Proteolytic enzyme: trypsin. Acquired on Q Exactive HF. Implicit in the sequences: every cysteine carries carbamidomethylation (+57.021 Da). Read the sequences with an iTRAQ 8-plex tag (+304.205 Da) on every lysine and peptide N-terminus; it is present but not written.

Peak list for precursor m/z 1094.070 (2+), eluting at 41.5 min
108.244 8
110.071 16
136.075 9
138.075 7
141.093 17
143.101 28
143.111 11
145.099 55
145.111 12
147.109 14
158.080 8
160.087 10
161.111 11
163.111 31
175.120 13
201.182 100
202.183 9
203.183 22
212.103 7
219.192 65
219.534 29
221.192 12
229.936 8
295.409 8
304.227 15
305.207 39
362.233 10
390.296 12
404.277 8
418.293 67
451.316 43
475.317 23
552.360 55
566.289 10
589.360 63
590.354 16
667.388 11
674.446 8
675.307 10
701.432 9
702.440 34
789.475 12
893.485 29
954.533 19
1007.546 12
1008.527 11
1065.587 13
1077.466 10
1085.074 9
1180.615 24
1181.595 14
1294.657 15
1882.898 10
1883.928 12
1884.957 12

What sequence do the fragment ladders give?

The 2+ precursor at m/z 1094.070 corresponds to a neutral mass of 2186.125 Da.

The y ladder begins at 19.018 (water plus a proton) and is read from the C-terminus:
y1 451.316: +432.298 = K(+304.21)
y2 552.360: +101.044 = T
y3 667.388: +115.028 = D
y5 893.485: +226.097 = a mass that would fit E + P
Gap between the last y ion and the whole peptide (MH+): 1293.65 = residues left unassigned

b ladder from the N-terminus, baseline proton = 1.007:
b1 418.293: +417.286 = L/I with the terminal +304.21
b2 475.317: +57.024 = G
b3 589.360: +114.043 = N
b4 702.440: +113.080 = L/I
b5 789.475: +87.035 = S
b7 1065.587: +276.112 = a mass that would fit E + F
b8 1180.615: +115.028 = D
b9 1294.657: +114.042 = N

Result: LGNLS[gap 276.112]DN[gap 226.097]DTK, incomplete where a mass is shown. L is written for L/I.

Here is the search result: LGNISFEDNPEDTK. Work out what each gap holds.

276.112 = FE (calculated 276.111)
226.097 = PE (calculated 226.095)
Total: 2186.132 Da calculated, 2186.125 Da from the precursor.

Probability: 0.99
What each peak is: [(418.293, "b1"), (589.360, "b3"), (552.360, "y2"), (451.316, "y1"), (702.440, "b4"), (893.485, "y5"), (1180.615, "b8"), (475.317, "b2"), (1294.657, "b9"), (1065.587, "b7"), (789.475, "b5"), (390.296, "a1"), (667.388, "y3"), (1085.074, "parent-H2O²⁺"), (674.446, "a4")]